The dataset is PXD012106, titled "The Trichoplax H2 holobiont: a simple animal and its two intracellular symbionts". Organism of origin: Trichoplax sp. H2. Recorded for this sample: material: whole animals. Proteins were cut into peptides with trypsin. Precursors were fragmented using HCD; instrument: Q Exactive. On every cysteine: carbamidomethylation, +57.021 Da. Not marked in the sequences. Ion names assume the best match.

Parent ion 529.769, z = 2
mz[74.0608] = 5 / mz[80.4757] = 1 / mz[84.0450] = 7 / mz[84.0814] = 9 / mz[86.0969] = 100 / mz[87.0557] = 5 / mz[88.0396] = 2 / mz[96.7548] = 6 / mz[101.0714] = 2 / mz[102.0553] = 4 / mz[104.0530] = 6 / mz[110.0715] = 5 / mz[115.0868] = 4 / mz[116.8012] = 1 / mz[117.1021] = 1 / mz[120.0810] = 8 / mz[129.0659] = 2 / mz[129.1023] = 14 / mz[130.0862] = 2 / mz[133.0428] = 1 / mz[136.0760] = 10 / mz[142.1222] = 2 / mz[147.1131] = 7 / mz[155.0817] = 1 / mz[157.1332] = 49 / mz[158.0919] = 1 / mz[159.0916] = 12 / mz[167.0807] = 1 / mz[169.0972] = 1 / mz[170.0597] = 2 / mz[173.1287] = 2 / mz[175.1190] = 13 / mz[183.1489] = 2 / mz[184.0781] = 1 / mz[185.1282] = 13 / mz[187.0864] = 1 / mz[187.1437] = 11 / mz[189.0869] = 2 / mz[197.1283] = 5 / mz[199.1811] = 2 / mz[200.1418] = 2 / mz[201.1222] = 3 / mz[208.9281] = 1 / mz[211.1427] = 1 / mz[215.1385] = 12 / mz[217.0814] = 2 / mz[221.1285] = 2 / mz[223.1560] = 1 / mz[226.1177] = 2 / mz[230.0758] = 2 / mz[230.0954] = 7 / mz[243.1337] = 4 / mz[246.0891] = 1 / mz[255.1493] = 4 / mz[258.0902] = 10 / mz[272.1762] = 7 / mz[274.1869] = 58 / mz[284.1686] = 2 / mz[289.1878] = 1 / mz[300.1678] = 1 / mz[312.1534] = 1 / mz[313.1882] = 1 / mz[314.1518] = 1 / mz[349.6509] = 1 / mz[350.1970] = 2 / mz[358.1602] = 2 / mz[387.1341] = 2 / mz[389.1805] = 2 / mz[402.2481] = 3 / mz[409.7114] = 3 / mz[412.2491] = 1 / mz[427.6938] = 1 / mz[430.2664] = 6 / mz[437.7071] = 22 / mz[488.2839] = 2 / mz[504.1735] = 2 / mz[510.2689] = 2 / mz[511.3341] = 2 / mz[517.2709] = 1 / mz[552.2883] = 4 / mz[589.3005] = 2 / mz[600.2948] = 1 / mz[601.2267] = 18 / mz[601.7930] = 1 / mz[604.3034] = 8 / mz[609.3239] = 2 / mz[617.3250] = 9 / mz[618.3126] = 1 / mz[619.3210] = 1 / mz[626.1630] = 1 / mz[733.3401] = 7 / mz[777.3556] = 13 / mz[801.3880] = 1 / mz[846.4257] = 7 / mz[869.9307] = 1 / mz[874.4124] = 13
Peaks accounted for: y1 +R at 175.1190, y2 +V at 274.1869, y4 +VD at 488.2839, y5 +E at 617.3250, y6 +C at 777.3556, y6^2 at 389.1805, y7 +P at 874.4124, y7^2 at 437.7071, b2 +AL at 185.1282, y1-NH3 at 158.0919, y5-NH3 at 600.2948, a2 at 157.1332, int LP-CO at 183.1489, int LP at 211.1427, int PC-CO at 230.0954, int PC at 258.0902, int PCE at 387.1341, int CEVD at 504.1735, int PCEVD at 601.2267, imm E-H2O at 84.0450, imm L/I at 86.0969, imm D at 88.0396, imm E at 102.0553, imm C(cam) at 133.0428
Putative peptide: ALPCEVDVR (near certain)
Mods: only the fixed ones; Explained intensity: 59%; Bond coverage: 6 of 8; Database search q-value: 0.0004; Observed mass: 1057.523 Da